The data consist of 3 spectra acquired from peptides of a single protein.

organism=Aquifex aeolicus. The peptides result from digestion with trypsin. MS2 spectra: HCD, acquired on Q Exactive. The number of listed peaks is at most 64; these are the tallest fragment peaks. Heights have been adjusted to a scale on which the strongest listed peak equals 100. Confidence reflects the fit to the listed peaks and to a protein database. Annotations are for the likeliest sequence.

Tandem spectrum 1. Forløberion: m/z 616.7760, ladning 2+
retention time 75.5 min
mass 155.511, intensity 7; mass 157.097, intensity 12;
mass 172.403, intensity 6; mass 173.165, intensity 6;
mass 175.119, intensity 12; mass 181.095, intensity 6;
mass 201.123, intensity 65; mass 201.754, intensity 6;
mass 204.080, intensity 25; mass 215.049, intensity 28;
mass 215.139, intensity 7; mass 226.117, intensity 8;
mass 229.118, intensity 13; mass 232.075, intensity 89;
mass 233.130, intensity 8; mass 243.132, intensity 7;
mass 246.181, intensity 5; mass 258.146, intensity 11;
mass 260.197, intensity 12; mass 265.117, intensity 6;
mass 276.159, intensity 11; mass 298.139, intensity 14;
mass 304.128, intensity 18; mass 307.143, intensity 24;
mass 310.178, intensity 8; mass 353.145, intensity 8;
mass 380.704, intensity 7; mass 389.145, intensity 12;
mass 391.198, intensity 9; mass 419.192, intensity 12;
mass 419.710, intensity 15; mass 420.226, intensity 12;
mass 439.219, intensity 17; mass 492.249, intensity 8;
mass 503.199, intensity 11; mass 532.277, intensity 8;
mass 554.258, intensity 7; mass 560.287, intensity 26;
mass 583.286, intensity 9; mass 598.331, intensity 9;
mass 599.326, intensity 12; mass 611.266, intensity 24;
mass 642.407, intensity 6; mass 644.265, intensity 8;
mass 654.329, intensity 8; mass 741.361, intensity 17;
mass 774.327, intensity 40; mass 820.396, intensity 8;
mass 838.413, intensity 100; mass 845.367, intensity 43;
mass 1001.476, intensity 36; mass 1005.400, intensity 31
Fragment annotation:
* 204.080 = a2
* 232.075 = b2
* 307.143 = y2
* 419.192 = int. YPSA
* 419.710 = y7(2+)
* 420.226 = y3
* 532.277 = int. PSAYL
* 583.286 = y4
* 654.329 = y5
* 741.361 = y6
* 820.396 = y7-18
* 838.413 = y7
* 1001.476 = y8
Proposed sequence: AC[Carbamidomethyl]YPSAYLC[Carbamidomethyl]K
Probability correct: 99%
Alternatives: nothing close

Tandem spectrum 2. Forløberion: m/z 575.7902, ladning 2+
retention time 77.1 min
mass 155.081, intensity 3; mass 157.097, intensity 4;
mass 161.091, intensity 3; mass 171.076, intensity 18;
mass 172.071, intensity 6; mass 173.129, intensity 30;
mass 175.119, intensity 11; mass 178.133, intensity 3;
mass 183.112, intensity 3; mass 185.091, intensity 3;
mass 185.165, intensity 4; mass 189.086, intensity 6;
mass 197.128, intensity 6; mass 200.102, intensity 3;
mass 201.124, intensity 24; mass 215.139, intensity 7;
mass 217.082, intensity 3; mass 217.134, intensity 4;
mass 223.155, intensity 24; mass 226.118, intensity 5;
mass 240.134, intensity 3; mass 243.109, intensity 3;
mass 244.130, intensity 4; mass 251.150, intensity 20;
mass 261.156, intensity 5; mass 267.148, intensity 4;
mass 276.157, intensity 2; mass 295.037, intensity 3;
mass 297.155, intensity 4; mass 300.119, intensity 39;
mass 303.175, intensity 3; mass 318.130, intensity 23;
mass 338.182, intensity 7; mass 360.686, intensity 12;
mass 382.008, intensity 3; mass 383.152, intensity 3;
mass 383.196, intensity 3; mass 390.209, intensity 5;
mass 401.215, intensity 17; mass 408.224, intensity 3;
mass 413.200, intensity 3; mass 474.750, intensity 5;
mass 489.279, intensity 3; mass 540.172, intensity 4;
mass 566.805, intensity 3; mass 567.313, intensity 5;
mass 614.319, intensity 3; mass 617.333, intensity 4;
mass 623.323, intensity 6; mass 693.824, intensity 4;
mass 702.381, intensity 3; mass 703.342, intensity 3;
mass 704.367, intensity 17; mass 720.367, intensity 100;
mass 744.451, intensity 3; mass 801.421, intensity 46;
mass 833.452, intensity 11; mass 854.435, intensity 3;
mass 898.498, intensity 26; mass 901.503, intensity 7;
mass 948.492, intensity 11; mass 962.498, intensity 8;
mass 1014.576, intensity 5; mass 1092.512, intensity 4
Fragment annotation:
* 155.081 = int. PG
* 157.097 = int. GV
* 161.091 = a2
* 171.076 = b2-18
* 175.119 = y1
* 189.086 = b2
* 300.119 = b3-18
* 318.130 = b3
* 338.182 = y2
* 360.686 = y6(2+)
* 408.224 = y7-18(2+)
* 413.200 = b4-18
* 703.342 = y6-17
* 720.367 = y6
* 833.452 = y7
* 962.498 = y8
Proposed sequence: STEIPGVEYR
Probability correct: 99%
Alternatives: nothing close

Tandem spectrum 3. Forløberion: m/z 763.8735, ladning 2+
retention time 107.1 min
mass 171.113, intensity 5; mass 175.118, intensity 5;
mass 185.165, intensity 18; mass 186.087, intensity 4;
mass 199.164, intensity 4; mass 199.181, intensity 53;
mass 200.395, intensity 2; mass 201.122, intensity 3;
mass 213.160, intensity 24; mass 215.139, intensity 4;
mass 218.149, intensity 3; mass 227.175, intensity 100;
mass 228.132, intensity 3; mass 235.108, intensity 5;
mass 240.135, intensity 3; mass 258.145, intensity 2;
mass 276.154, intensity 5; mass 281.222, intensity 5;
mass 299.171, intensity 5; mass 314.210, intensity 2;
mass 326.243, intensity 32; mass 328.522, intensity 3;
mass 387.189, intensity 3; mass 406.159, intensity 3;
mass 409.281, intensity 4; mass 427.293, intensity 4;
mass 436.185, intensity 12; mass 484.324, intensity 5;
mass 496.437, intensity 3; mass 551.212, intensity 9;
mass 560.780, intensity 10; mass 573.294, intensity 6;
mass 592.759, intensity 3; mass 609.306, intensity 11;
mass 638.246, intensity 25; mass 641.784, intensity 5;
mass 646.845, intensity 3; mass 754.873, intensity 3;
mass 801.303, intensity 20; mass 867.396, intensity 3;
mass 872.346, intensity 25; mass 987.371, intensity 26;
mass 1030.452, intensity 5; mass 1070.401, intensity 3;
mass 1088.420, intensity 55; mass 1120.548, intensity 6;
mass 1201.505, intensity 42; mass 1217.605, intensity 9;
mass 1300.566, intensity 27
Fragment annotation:
* 185.165 = int. LV-28
* 199.181 = a2
* 213.160 = int. LV
* 215.139 = int. LT
* 227.175 = b2
* 235.108 = int. AY
* 258.145 = y2-18
* 276.154 = y2
* 326.243 = b3
* 427.293 = int. LVLT
* 436.185 = y3
* 551.212 = y4
* 638.246 = y5
* 641.784 = y11-18(2+)
* 754.873 = precursor-18(2+)
* 801.303 = y6
* 872.346 = y7
* 987.371 = y8
* 1070.401 = y9-18
* 1088.420 = y9
* 1201.505 = y10
* 1300.566 = y11
Proposed sequence: LLVLTDAYSDC[Carbamidomethyl]EK
Probability correct: 99%
Alternatives: nothing close

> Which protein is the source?
Universal stress protein Aq_178 (aq_178, O66565).

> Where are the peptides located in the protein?
LLVLTDAYSDCEK (4-16), STEIPGVEYR (81-90), ACYPSAYLCK (113-122).

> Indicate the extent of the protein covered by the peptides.
Residues covered: 33; residues in the protein: 135; coverage: 24%.